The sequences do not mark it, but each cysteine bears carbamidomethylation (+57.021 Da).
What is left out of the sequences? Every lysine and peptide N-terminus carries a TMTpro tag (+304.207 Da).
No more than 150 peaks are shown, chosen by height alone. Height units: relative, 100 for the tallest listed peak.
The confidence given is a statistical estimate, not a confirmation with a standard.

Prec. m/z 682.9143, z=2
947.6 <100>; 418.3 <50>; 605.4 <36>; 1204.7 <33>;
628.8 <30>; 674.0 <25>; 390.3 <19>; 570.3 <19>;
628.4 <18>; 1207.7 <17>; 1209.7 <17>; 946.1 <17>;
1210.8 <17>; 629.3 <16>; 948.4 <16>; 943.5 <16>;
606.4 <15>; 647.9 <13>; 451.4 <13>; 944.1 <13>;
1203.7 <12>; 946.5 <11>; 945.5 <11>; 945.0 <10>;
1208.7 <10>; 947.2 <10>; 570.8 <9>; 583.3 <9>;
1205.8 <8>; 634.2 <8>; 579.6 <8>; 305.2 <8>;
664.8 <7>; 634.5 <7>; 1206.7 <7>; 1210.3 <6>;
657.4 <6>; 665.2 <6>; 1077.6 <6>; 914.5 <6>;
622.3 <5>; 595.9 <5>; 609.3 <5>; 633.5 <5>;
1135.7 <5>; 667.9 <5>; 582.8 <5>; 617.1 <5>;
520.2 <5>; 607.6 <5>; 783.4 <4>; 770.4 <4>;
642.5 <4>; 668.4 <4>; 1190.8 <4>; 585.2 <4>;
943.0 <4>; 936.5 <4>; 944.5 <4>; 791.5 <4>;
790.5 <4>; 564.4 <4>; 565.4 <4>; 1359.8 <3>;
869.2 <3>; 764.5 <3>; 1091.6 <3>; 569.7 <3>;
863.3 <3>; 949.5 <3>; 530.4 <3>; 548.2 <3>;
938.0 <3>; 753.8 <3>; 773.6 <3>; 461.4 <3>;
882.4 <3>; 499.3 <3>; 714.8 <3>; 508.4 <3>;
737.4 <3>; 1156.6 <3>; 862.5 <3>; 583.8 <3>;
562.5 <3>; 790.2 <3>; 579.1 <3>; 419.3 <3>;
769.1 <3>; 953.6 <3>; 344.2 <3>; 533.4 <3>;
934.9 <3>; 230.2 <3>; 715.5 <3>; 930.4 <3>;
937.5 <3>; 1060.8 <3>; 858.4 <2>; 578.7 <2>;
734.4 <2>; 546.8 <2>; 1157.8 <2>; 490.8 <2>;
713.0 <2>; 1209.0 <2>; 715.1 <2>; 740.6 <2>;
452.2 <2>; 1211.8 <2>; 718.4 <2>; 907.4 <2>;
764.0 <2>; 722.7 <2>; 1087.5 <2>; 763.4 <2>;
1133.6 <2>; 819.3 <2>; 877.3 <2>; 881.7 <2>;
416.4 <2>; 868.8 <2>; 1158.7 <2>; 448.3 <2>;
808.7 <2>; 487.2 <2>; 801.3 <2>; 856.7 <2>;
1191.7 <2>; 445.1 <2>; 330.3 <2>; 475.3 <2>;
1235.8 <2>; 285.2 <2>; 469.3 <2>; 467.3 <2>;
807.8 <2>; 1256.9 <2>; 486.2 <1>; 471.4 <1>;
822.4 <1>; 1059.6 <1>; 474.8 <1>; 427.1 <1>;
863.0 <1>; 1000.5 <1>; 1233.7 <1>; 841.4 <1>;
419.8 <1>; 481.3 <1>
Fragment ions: 737.4 [y6], 947.6 [y8 +PL], 418.3 [b1 +I], 628.4 [b3 +PL], 715.5 [b4 +S], 862.5 [b5 +F], 1077.6 [b7 +SQ], 1190.8 [b8 +L], 390.3 [a1], 674.0 [precursor-H2O^2], 419.3 [b1 iso1], 948.4 [y8 iso1], 1191.7 [b8 iso1]
Possible sequences:
* IPLSFSQLR (50%)
* LPLSFSQLR (50%)
These differ only by I and L, which have the same mass.

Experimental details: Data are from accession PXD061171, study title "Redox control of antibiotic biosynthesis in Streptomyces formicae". The sample material stems from Streptomyces formicae. The sample: material: whole-cell biomass; medium: SFM agar; time: 5 days growth. enzyme=trypsin. Acquired on Orbitrap Eclipse with CID. Fragments were measured at unit resolution, so match them within 0.5 m/z.